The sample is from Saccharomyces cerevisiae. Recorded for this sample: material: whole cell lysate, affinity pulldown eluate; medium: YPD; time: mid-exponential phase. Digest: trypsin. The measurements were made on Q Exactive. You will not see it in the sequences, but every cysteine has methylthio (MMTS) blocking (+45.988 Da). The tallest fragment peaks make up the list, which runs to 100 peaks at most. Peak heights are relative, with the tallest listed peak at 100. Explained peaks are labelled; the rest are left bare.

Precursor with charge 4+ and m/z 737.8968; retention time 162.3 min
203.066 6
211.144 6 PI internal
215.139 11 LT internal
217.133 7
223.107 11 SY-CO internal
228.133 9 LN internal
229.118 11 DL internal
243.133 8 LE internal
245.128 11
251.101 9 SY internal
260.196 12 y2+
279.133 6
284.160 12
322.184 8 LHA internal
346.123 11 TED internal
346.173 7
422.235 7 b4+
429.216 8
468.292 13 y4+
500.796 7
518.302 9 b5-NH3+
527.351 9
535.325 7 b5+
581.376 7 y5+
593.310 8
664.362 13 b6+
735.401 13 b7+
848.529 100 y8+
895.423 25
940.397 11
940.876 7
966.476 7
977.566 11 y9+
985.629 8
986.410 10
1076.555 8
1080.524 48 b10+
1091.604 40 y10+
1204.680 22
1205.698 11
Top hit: NPPILEATEDLTSLSYLNEPAVLHAIK
Confidence in the match: 0.90
Modified residues: none
Chemical formula: C133H214N32O43
Theoretical neutral mass: 2947.5543 Da
Error: +1.3 ppm
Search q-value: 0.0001
Protein: Myosin-2 (MYO2, P19524)
Location: 65-91
Neutral mass: 2947.558 Da